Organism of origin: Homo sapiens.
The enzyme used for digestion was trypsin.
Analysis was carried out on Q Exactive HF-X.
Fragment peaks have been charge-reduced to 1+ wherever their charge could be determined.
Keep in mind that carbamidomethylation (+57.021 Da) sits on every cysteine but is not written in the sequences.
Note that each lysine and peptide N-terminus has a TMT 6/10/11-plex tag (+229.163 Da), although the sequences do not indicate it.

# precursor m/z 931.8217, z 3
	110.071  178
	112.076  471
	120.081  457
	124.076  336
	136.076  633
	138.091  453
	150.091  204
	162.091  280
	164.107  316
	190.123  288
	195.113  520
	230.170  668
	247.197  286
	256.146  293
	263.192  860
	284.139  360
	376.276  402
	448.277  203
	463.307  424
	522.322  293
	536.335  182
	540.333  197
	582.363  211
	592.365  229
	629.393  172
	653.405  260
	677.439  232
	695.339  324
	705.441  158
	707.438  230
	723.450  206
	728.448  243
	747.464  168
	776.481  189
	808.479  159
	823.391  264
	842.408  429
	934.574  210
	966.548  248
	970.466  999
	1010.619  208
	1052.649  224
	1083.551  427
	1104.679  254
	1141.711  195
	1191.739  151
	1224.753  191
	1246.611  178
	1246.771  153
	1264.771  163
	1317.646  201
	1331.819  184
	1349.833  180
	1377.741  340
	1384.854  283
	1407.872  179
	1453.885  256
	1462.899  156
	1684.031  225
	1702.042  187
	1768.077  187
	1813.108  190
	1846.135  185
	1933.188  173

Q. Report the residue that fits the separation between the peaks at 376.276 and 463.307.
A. Here the gap is 87.031, a match for serine (S) with its residue mass of 87.032.

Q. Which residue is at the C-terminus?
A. Residue: lysine (K).

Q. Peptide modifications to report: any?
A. None to report.

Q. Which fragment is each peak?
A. y1 at 376.276, y2 at 463.307, y4 at 677.439, y5 at 808.479, y7 at 966.548, y10 at 1377.741, b2 at 448.277, b4 at 695.339, b5 at 842.408, b6 at 970.466, b7 at 1083.551, b8 at 1246.611, b9 at 1317.646, Imm-F at 120.081, Imm-Y at 136.076, whole tag at 230.170

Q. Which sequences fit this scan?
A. AFCSFQIYAVPWQGTMTLSK (0.99)

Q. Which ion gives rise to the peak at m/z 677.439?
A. The annotation at m/z 677.439 is y4, which stands for the last 4 residues (TLSK), charge 1+.

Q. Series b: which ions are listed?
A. b2, b4, b5, b6, b7, b8 and b9.

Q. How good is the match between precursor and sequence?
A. Error in ppm: -0.1 (calculated m/z 931.8218).